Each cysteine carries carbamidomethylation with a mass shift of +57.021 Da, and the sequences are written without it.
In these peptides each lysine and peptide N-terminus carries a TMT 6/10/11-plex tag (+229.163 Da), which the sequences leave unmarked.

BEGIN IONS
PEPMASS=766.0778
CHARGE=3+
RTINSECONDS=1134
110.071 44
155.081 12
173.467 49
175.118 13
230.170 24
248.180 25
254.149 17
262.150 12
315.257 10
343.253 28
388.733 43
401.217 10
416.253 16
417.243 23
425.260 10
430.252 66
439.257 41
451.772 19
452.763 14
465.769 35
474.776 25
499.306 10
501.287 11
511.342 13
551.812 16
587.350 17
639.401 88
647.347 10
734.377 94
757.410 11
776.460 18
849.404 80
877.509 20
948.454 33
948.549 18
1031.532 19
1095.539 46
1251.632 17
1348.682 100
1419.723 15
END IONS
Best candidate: IPAQHTAPGVFVN(+0.98)SAGSGLSR
Estimated confidence: very high
Alternative assignments: -
Molecular formula: C98[13C]4H163N28[15N]O31
Mass error: -2.6 ppm
Cleavages seen: 14 of 20
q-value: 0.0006
From protein: ENTH domain-containing protein (CTHT_0042580, G0SAK2)
Residues: 492-512
Taxon: Chaetomium thermophilum
Neutral mass: 2295.212 Da
Order taken from the database: P2-A3, F11-V12, A15-L19
Ions assigned: 1348.68 y14, 734.38 y8, 639.40 b4, 849.40 y9, 430.25 b6-H2O++, 1095.54 y11, 110.07 imm H, 388.73 b5++, 439.26 b6++, 465.77 b7-H2O++, 343.25 b1, 474.78 b7++, 230.17 cleaved tag, 877.51 b6, 948.55 b7, 776.46 b5, 254.15 PGV internal, 1251.63 y13, 551.81 b9++, 1419.72 y15, 511.34 b3, 175.12 y1, 262.15 y2, 155.08 PG internal, 401.22 PGVF internal, 647.35 y7, 315.26 a1

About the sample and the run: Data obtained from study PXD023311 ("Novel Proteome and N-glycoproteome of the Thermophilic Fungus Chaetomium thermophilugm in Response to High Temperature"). Species sampled: Thermochaetoides thermophila. Sample conditions: strain: CGMCC 3.17990; material: mycelium; medium: CCM medium; time: 3 days growth; temperature: 30, 50 and 55 °C mixed in one TMT set; fraction: 14. The peptides come from proteins digested with trypsin. Acquisition: HCD on Q Exactive Plus.